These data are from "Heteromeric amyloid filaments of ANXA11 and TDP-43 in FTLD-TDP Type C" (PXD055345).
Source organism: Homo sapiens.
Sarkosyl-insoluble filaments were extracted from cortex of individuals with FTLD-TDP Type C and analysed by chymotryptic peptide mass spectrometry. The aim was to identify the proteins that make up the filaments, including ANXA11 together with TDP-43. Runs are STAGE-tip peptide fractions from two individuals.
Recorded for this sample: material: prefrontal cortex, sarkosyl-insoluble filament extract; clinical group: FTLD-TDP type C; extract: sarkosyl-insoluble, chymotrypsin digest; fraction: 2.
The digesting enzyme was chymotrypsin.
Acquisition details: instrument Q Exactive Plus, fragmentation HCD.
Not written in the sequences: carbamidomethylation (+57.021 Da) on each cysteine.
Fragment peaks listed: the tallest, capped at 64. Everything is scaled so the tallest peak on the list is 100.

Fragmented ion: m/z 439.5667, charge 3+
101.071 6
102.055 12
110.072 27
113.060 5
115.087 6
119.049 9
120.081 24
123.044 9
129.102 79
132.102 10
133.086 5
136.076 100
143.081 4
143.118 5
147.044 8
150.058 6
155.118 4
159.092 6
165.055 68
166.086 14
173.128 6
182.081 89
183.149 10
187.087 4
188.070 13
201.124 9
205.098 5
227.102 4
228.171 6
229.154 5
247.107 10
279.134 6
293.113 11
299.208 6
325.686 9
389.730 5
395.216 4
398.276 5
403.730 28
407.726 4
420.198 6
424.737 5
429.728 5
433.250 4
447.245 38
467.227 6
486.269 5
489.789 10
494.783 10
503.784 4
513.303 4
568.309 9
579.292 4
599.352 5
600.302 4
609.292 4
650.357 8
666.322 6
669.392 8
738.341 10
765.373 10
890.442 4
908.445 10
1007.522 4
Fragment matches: 182.081 (y1) | 228.171 (b2) | 299.208 (b3) | 398.276 (b4) | 513.303 (b5) | 669.392 (b7) | 403.730 (b8^2+) | 447.245 (b9^2+) | 503.784 (b10^2+) | 568.309 (b11^2+) | 293.113 (y2-18) | 395.216 (b8-17^2+) | 494.783 (b10-18^2+) | 173.128 (internal SL-28) | 201.124 (internal SL) | 467.227 (internal HSLE) | 102.055 (Imm-E) | 110.072 (Imm-H) | 136.076 (Imm-Y)
Suggested sequence: KVAVN[Deamidated]GVHSLEY
Estimated probability: 98%
Modified residues: deamidation on N5
Mass error: +0.8 ppm
Cleavages seen: 9 of 11
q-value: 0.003
Protein match: Galectin-8 (LGALS8, O00214)
Position in protein: 279-290
Measured neutral mass: 1315.678 Da
Order not fixed by the main ion series: K1-V2, G6-V7